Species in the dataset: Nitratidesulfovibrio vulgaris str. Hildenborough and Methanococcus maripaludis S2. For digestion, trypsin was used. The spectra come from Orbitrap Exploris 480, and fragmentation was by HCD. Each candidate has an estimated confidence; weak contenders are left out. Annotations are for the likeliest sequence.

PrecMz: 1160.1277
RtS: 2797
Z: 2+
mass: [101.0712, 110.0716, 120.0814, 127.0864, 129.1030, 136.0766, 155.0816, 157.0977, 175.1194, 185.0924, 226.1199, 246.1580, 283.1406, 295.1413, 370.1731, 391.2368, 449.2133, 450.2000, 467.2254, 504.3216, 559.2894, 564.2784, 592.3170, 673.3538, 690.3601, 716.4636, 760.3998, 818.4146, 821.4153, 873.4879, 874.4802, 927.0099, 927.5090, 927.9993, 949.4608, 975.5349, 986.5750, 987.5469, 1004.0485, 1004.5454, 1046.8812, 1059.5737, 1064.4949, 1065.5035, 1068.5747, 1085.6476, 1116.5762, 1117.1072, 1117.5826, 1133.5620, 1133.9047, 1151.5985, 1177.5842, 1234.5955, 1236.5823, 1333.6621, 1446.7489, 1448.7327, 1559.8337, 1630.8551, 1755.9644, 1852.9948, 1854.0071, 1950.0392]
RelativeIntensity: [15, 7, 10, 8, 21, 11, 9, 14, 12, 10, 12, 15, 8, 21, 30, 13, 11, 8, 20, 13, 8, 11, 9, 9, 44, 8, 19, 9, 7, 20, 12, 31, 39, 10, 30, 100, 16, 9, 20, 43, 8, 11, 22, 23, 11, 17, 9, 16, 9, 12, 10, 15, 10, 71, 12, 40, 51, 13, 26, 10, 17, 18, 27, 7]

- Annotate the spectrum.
  imm(Q) at 101.0712, imm(F) at 120.0814, internal GP-CO at 127.0864, internal GP at 155.0816, a2 at 157.0977, y1 at 175.1194, b2 at 185.0924, internal PQ at 226.1199, y2 at 246.1580, internal PQG at 283.1406, b3-H2O at 295.1413, b4 at 370.1731, internal PPPV at 391.2368, b5-H2O at 449.2133, b5-NH3 at 450.2000, b5 at 467.2254, internal PPPVI at 504.3216, b6 at 564.2784, y6 at 690.3601, b8 at 760.3998, y7 at 818.4146, b9 at 873.4879, y17++ at 927.0099, y17++ iso1 at 927.5090, y8 at 949.4608, y18++ at 975.5349, b10 at 986.5750, y19++ at 1004.0485, y19++ iso1 at 1004.5454, y20-NH3++ at 1059.5737, y9 at 1064.4949, y9 iso1 at 1065.5035, b11 at 1085.6476, prec-NH3++ at 1151.5985, y10 at 1177.5842, y11 at 1234.5955, y12 at 1333.6621, y13 at 1446.7489, y14 at 1559.8337, y16 at 1755.9644, y17 at 1852.9948, y17 iso1 at 1854.0071, y18 at 1950.0392

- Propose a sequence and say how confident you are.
  #1 SPQGPPPVILVGLDMQPFAEAR (very likely)

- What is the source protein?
  histidine kinase (zraS, Q725P2, Nitratidesulfovibrio vulgaris), residues 238 to 259.

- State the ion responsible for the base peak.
  The signal at m/z 975.5349 corresponds to y18++, namely the last 18 residues (PPPVILVGLDMQPFAEAR), charge 2+.

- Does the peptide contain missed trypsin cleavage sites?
  Count: 0.